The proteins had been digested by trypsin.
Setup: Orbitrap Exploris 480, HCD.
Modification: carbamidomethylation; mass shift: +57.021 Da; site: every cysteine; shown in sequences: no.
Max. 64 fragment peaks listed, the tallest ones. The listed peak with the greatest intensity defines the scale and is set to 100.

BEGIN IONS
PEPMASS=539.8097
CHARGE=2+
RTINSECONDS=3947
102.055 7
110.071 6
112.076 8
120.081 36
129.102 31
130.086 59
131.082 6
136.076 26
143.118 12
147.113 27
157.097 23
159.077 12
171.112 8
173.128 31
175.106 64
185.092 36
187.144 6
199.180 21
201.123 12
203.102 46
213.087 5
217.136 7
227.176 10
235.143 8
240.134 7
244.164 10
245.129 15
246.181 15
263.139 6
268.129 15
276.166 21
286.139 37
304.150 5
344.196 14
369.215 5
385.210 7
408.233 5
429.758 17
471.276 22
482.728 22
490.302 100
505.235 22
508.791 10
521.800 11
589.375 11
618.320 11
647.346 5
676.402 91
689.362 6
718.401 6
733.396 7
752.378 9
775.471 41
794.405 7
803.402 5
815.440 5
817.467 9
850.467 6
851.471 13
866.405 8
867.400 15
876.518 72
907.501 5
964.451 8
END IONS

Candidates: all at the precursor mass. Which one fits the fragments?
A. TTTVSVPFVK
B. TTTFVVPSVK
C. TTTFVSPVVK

Result: A, TTTVSVPFVK. Number of matched b and y ions: 9 for A, 6 for B and 6 for C.

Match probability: 0.99
Interpreted peaks: y4 at 490.302, y6 at 676.402, y8 at 876.518, a2 at 175.106, y1-NH3 at 130.086, b2 at 203.102, y7 at 775.471, b3-H2O at 286.139, b2-H2O at 185.092, immonium F at 120.081, int(TV-CO) at 173.128, y1-H2O at 129.102, y1 at 147.113, y8-H2O²⁺ at 429.758, int(PF) at 245.129, y2 at 246.181, int(VPF) at 344.196, int(TV) at 201.123, y5 at 589.375, b4-H2O at 385.210, b3 at 304.150